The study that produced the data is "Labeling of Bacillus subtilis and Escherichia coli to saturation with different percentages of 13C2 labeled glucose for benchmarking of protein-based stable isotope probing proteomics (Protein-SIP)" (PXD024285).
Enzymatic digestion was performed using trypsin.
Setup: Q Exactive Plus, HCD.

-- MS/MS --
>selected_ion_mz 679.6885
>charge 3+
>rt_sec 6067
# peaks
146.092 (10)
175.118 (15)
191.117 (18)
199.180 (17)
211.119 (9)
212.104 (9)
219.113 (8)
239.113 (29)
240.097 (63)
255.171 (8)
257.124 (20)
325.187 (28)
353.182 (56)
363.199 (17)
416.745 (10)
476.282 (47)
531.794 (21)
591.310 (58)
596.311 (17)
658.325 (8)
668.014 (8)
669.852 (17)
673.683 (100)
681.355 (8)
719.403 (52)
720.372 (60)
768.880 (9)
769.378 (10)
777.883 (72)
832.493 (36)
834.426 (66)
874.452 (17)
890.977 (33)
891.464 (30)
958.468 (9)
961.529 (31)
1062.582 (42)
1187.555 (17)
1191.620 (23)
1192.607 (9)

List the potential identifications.
QQILDTFETEIKDISTR
How sure: very high
Close rivals: none

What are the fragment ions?
y1+	175.118
y3+	363.199
y4+	476.282
y5+	591.310
y6+	719.403
y7+	832.493
y7++	416.745
y8+	961.529
y9+	1062.582
y9++	531.794
y10+	1191.620
y10++	596.311
y11++	669.852
y12++	720.372
y13++	777.883
y14++	834.426
y15++	890.977
b2+	257.124
y13-H2O++	768.880
y13-NH3++	769.378
b2-H2O+	239.113
b2-NH3+	240.097
b3-NH3+	353.182
b6-H2O+	681.355
b10-H2O+	1187.555
p-H2O+++	673.683

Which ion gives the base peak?
The peak at m/z 673.683 is p-H2O+++: the whole peptide after loss of water.

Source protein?
Acireductone dioxygenase (mtnD, O31669, Bacillus subtilis), residues 55 to 71.